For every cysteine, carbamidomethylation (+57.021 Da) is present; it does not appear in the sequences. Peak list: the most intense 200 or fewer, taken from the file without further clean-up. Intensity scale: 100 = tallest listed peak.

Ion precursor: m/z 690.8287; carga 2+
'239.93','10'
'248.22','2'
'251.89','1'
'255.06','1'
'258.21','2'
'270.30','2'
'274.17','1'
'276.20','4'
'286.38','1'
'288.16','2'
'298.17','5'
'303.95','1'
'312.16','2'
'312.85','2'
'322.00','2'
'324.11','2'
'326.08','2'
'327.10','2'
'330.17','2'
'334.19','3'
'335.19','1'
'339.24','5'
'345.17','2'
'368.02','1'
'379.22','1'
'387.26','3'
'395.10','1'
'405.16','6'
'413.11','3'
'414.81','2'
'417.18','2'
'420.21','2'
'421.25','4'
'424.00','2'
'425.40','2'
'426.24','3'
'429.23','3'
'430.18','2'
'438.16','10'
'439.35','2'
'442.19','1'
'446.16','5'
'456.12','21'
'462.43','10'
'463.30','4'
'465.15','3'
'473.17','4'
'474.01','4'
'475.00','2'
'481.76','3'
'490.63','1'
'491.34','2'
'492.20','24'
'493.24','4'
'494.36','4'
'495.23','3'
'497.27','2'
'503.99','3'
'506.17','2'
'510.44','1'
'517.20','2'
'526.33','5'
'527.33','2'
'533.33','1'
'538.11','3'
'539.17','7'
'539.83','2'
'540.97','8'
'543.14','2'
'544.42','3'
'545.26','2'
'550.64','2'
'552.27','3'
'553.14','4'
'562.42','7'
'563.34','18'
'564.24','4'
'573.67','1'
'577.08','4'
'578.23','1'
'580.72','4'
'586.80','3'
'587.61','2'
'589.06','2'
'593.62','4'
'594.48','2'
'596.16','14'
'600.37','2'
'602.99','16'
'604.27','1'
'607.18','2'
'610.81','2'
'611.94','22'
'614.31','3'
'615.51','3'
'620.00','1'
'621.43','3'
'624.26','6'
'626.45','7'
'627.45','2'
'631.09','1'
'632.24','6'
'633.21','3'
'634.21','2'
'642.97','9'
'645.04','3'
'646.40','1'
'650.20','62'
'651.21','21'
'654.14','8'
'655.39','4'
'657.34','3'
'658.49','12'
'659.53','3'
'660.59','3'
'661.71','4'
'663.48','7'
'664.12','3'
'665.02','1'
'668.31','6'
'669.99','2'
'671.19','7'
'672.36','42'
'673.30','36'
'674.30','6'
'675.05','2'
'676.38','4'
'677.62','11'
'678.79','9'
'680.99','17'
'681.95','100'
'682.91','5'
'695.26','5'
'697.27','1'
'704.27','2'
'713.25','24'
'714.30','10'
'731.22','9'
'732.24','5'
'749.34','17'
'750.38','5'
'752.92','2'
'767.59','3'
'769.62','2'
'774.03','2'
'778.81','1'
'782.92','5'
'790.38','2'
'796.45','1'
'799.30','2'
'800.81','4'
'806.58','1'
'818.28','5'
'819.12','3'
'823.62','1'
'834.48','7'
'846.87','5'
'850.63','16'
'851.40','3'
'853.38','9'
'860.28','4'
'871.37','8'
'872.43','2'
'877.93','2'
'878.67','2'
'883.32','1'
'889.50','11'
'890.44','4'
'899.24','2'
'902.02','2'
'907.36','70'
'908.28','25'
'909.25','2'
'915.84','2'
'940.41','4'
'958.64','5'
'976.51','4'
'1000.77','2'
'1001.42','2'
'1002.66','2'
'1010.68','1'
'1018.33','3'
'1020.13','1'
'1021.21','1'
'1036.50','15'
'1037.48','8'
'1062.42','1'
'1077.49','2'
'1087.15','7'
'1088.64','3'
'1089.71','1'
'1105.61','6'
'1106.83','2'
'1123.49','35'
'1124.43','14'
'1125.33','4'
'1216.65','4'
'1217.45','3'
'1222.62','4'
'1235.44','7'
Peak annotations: 276.20 [y(2) +EK] | 405.16 [y(3) +E] | 492.20 [y(4) +S] | 563.34 [y(5) +A] | 650.20 [y(6) +S] | 749.34 [y(7) +V] | 850.63 [y(8) +T] | 907.36 [y(9) +G] | 1036.50 [y(10) +E] | 1123.49 [y(11) +S] | 1222.62 [y(12) +V] | 611.94 [y(12) 2+] | 345.17 [b(4)] | 731.22 [b(8)] | 818.28 [b(9) +S] | 889.50 [b(10) +A] | 976.51 [b(11) +S] | 602.99 [y(12)-H2O 2+] | 239.93 [b(3)-H2O] | 456.12 [b(5)-H2O] | 614.31 [b(7)-H2O] | 713.25 [b(8)-H2O] | 871.37 [b(10)-H2O] | 446.16 [a(5)] | 681.95 [parent-H2O 2+] | 493.24 [y(4) 13C] | 564.24 [y(5) 13C] | 651.21 [y(6) 13C] | 714.30 [b(8)-H2O 13C] | 750.38 [y(7) 13C] | 819.12 [b(9) 13C] | 872.43 [b(10)-H2O 13C] | 908.28 [y(9) 13C] | 1037.48 [y(10) 13C] | 1124.43 [y(11) 13C]
Likeliest peptide: ASVSEGTVSASEEK, confident
Mods: none
Calculated monoisotopic mass: 1379.6416 Da
Precursor mass error: +0.9 ppm
Bonds covered: 11 of 13
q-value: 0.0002
Taxon: Ceratopteris richardii
Measured neutral mass: 1379.643 Da
Order not shown by the fragments: A1-S2, E13-K14

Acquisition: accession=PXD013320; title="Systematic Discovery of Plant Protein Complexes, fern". The sample was taken from Ceratopteris richardii. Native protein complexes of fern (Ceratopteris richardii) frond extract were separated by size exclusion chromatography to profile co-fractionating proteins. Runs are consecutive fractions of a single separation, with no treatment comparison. Conditions of this sample: run type: fraction series; material: frond extract; extract: native extract, size exclusion chromatography. The proteins had been digested by trypsin. Mass spectrometer used: Orbitrap Fusion. Expect fragment mass errors of up to 0.5 m/z.